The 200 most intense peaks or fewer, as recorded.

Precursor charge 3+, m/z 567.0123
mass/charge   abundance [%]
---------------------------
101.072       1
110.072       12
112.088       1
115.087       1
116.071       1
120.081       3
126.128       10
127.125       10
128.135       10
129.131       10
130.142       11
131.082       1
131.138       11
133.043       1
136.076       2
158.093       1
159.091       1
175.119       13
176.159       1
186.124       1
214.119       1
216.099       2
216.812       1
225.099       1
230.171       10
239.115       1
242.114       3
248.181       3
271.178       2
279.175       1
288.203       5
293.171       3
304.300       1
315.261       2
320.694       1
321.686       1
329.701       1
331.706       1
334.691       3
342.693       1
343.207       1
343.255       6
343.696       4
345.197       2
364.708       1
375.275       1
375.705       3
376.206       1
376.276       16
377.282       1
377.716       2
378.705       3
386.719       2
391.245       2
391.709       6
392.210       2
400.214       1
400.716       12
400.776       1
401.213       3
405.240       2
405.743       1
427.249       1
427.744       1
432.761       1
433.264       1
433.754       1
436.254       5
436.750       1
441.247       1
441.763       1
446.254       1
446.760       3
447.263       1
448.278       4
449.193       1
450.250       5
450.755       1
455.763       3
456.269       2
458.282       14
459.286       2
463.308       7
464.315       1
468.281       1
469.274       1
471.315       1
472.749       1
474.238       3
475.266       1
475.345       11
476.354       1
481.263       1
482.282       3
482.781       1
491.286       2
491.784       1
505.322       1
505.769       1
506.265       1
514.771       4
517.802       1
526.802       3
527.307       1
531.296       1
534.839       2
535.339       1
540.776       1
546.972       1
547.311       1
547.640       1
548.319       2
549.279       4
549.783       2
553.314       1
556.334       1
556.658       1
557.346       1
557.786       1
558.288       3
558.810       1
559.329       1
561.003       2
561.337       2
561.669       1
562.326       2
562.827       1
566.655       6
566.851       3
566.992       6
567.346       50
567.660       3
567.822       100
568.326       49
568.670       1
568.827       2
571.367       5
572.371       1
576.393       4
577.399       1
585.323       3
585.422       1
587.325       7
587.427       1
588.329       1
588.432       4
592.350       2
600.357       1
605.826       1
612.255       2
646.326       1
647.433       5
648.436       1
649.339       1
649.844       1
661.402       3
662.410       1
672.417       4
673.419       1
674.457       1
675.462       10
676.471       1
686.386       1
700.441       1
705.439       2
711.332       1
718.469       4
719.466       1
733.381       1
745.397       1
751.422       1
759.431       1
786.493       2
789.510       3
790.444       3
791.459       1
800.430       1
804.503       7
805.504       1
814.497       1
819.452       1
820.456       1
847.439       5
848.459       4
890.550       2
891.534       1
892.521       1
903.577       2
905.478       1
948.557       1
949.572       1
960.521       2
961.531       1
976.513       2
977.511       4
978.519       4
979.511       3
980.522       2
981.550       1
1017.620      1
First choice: (+229.16)-LLDTHTAAALSK(+229.16)
Confidence: almost certain, 98%
Mods: a TMT 6/10/11-plex tag on the N-terminus and a TMT 6/10/11-plex tag on K12
Elemental formula: C70[13C]8H133N17[15N]2O22
Theoretical neutral mass: 1698.0082 Da
Error: +4.1 ppm
Share of listed intensity explained: 26%
Protein: NADH:ubiquinone oxidoreductase subunit V3 (Ndufv3, G3V644)
Organism: Rattus norvegicus
Observed mass: 1698.015 Da
Order not shown by the fragments: L2-D3
Matched peaks:
  110.072 imm. H
  126.128 tag reporter
  127.125 tag reporter
  128.135 tag reporter
  129.131 tag reporter
  130.142 tag reporter
  131.138 tag reporter
  214.119 AAA internal
  230.171 tag ion
  315.261 a1
  343.255 b1
  376.276 y1
  377.282 y1+i
  405.240 b5^2
  405.743 b5^2+i
  446.760 b6-H2O^2
  447.263 b6-H2O^2+i
  455.763 b6^2
  456.269 b6^2+i
  463.308 y2
  464.315 y2+i
  482.282 b7-H2O^2
  482.781 b7-H2O^2+i
  491.286 b7^2
  491.784 b7^2+i
  517.802 b8-H2O^2
  526.802 b8^2
  527.307 b8^2+i
  553.314 b9-H2O^2
  561.003 precursor-H2O^3
  561.337 precursor-H2O^3+i
  561.669 precursor-H2O^3+2i
  562.326 b9^2
  562.827 b9^2+i
  571.367 b3
  572.371 b3+i
  576.393 y3
  577.399 y3+i
  647.433 y4
  648.436 y4+i
  672.417 b4
  673.419 b4+i
  718.469 y5
  719.466 y5+i
  789.510 y6
  791.459 b5-H2O
  890.550 y7
  892.521 b6-H2O
  981.550 b7
Another precursor seems to contribute: (+229.16)-DEIPYLR/2 at m/z 567.82, with y1 175.119, y2 288.203, b2 474.238, y4 548.319, b3 587.325, y5 661.402, y6 790.444, b5 847.439, b6 960.521

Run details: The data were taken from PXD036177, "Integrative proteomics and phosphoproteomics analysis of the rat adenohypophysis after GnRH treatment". Organism: Rattus norvegicus. Experimental condition: material: adenohypophysis; multiplexed conditions: negative control and GnRH (gonadorelin) treated. Proteolysis: trypsin. Instrument: Q Exactive HF (fragmentation by HCD).